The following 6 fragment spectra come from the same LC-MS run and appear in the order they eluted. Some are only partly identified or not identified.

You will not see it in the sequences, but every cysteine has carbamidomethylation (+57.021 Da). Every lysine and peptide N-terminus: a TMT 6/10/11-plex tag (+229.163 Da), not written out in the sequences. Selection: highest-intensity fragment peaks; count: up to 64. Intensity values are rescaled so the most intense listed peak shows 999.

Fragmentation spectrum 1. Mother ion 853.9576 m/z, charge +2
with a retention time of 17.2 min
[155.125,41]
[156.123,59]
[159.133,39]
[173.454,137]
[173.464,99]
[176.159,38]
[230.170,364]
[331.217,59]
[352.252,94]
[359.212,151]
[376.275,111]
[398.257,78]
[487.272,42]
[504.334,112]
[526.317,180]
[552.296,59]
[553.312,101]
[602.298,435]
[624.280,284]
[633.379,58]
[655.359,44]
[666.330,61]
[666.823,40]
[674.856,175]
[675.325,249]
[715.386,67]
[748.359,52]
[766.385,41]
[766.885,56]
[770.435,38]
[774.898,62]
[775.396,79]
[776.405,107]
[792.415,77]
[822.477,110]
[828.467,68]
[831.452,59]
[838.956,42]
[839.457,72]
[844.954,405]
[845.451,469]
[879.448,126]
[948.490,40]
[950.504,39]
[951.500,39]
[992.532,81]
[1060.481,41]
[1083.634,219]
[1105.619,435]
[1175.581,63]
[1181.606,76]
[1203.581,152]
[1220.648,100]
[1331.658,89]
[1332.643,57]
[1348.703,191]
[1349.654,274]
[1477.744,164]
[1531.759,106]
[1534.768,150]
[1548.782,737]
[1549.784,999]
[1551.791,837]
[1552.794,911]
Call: EQDLLSHEQK + a sodium ion in place of a proton (+21.982 Da) (site open), good, 90%
Source protein: Semenogelin-1 (SEMG1, P04279)
Position in protein: 414-423
Identified fragments: 376.275 is y1; 504.334 is y2; 655.359 is y3; 792.415 is y4; 879.448 is y5; 992.532 is y6; 1105.619 is y7; 553.312 is y7++; 1220.648 is y8; 1348.703 is y9; 674.856 is y9++; 359.212 is b1; 487.272 is b2; 602.298 is b3; 715.386 is b4; 828.467 is b5; 1203.581 is b8; 666.330 is b9++; 775.396 is y4-NH3; 331.217 is a1; 1175.581 is a8; 844.954 is parent-H2O++; 845.451 is parent-NH3++; 230.170 is whole tag

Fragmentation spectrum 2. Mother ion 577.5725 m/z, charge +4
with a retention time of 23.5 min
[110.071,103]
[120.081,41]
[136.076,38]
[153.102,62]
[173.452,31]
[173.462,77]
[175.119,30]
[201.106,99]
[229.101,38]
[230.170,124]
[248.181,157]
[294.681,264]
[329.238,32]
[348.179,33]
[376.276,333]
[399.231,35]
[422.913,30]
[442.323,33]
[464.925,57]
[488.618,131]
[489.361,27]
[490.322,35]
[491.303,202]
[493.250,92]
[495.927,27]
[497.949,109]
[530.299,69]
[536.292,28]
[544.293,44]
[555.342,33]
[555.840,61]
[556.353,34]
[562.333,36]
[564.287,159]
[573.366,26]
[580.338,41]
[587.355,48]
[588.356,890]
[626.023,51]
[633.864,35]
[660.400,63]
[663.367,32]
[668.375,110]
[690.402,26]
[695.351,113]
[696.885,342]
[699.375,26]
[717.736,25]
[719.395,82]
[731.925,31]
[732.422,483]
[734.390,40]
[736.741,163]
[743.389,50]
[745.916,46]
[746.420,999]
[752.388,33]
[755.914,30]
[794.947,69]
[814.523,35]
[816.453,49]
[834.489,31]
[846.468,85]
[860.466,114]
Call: VLMSHLGRPDGVPMPDK, firm, 99%
Matched intensity: 63%
Identified fragments: 376.276 is y1; 491.303 is y2; 588.356 is y3; 294.681 is y3++; 719.395 is y4; 816.453 is y5; 699.375 is y11++; 755.914 is y12++; 329.238 is b1; 442.323 is b2; 573.366 is b3; 660.400 is b4; 399.231 is b5++; 562.333 is b8++; 668.375 is b10++; 696.885 is b11++; 464.925 is b11+++; 746.420 is b12++; 497.949 is b12+++; 794.947 is b13++; 530.299 is b13+++; 860.466 is b14++; 201.106 is internal PM-CO; 229.101 is internal PM; 110.071 is immonium H; 230.170 is whole tag

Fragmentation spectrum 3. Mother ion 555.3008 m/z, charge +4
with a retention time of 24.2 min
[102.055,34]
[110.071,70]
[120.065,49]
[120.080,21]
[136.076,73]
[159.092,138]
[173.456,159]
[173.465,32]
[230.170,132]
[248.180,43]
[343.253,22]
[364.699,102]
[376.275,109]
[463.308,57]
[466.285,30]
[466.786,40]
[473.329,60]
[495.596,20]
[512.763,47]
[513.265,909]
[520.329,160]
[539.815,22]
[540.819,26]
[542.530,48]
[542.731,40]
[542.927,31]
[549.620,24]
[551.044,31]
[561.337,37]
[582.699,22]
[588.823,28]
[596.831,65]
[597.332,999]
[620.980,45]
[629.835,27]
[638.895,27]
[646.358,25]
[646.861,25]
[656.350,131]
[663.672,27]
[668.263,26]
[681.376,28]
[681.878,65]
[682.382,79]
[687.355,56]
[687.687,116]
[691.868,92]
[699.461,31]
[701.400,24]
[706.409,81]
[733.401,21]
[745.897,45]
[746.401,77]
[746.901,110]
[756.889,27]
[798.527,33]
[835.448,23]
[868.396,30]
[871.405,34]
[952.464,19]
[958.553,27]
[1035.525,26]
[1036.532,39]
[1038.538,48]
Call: EKTNFDPAEWGSK, carrying a sodium ion in place of a proton (+21.982 Da) at an undetermined site, good, 90%
Source protein: Sperm surface protein Sp17 (SPA17, Q15506)
Position in protein: 51-63
Identified fragments: 376.275 is y1; 463.308 is y2; 520.329 is y3; 706.409 is y4; 513.265 is y7++; 466.285 is b4++; 539.815 is b5++; 597.332 is b6++; 681.376 is b8++; 756.889 is b9++; 588.823 is b6-NH3++; 551.044 is parent-NH3++++; 102.055 is immonium E; 120.080 is immonium F; 159.092 is immonium W; 230.170 is whole tag

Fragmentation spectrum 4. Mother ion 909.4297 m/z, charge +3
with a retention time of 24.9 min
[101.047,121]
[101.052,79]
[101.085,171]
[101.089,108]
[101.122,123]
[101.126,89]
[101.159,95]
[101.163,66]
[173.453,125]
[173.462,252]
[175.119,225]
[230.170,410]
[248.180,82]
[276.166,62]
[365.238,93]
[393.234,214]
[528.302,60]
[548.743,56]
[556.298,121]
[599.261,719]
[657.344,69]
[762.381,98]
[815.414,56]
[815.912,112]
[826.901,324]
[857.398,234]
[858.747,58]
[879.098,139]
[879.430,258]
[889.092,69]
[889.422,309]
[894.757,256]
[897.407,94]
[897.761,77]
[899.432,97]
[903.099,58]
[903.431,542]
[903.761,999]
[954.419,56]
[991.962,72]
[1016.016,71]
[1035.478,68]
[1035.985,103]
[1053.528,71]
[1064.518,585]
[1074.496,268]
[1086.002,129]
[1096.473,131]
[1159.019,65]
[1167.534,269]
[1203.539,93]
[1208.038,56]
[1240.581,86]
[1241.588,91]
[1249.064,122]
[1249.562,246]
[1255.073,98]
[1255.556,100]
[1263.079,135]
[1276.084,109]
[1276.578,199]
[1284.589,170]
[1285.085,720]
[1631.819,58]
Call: no confident match

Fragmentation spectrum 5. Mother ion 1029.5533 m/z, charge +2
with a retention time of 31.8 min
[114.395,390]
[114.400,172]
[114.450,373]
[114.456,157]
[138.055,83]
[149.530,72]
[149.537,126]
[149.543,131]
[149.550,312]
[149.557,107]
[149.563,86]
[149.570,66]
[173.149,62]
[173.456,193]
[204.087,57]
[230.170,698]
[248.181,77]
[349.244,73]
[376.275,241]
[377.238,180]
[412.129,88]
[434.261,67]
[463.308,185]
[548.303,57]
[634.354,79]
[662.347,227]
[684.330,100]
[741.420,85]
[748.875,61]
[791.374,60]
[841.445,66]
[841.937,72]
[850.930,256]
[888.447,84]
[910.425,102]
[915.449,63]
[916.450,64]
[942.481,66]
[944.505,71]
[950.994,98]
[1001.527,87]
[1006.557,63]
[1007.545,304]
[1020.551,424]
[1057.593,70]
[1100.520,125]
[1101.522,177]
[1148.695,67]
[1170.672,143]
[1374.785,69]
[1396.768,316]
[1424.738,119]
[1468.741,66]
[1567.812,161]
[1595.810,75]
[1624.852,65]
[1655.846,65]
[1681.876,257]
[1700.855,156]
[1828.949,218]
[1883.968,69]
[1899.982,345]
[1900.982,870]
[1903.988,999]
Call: unassigned

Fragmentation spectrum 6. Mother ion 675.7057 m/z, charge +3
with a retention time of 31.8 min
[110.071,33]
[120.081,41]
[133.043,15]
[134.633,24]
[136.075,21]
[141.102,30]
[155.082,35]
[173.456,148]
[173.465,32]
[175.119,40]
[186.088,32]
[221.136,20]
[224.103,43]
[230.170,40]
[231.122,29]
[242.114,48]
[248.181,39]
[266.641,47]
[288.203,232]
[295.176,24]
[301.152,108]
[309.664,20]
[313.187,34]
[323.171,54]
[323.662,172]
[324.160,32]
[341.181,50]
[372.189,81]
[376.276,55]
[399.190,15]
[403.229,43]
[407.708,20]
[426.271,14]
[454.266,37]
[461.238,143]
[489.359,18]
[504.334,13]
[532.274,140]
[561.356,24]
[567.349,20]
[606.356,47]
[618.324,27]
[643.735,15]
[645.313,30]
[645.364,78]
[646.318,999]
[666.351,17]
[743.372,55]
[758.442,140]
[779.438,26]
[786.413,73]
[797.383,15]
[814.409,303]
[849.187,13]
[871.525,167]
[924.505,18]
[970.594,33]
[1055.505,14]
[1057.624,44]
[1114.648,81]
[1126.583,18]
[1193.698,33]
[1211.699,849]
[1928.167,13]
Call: ACANPAPGSVILLEN(deam)LR, firm, 99%
Matched intensity: 75%
Source protein: Phosphoglycerate kinase 2 (PGK2, P07205)
Position in protein: 107-123
Identified fragments: 175.119 is y1; 288.203 is y2; 403.229 is y3; 266.641 is y4++; 758.442 is y6; 871.525 is y7; 970.594 is y8; 1057.624 is y9; 1114.648 is y10; 1211.699 is y11; 606.356 is y11++; 461.238 is b2; 532.274 is b3; 646.318 is b4; 743.372 is b5; 814.409 is b6; 1055.505 is b9; 1193.698 is y11-H2O; 797.383 is b6-NH3; 618.324 is a4; 786.413 is a6; 155.082 is internal PG; 186.088 is internal AN; 224.103 is internal PGS-H2O; 242.114 is internal PGS; 323.171 is internal PAPG; 341.181 is internal PGSV; 454.266 is internal PGSVI; 567.349 is internal PGSVIL; 133.043 is immonium C(cam); 230.170 is whole tag

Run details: The sample was obtained from Homo sapiens. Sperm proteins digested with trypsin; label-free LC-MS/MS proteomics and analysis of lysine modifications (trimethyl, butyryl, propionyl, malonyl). Conditions of this sample: material: sperm from semen; clinical group: normal. Protease: trypsin. The spectra come from Orbitrap Fusion, and fragmentation was by HCD.